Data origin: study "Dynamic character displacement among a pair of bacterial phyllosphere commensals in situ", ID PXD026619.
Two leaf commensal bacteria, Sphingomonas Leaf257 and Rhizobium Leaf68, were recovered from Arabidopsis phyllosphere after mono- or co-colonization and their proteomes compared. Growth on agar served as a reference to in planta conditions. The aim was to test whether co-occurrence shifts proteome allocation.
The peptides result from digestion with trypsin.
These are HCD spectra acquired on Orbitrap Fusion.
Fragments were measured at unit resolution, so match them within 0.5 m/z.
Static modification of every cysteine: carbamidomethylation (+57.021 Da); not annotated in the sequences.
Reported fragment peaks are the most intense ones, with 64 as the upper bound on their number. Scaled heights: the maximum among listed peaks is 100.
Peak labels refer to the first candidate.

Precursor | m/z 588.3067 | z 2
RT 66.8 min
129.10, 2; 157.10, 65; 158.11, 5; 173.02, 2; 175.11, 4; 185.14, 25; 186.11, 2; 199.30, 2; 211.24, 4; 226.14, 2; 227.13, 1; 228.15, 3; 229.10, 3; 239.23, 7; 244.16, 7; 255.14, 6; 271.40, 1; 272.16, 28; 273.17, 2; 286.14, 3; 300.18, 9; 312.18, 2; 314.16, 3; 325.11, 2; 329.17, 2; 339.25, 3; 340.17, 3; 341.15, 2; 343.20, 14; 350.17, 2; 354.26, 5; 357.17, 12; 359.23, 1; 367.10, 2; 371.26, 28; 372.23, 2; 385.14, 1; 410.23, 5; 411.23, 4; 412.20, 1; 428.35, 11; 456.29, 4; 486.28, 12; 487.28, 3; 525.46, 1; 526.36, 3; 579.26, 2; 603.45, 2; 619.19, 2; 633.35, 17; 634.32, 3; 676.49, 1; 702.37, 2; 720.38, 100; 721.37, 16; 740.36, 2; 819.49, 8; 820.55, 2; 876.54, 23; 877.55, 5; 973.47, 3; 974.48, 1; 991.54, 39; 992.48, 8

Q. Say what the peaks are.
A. y6 720.38, a2 157.10, y9 991.54, y2 or a3 272.16, y3 371.26, b2 185.14, y8 876.54, y5 633.35, y6 isotope 721.37, b4 357.17, y4 486.28, a5 428.35, b3 300.18, y9 isotope 992.48, y7 819.49, y2-NH3 255.14, y7++ 410.23, y3-NH3 354.26, y8 isotope 877.55, y1 175.11, b5 456.29, y4 isotope 487.28, y5 isotope 634.32, b4-H2O 339.25, y6-H2O 702.37, y3 isotope 372.23, y7 isotope 820.55

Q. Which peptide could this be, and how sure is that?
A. {"ALDGVSFDVPR": 0.99}

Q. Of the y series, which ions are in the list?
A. y1, y3, y4, y5, y6, y7, y8 and y9.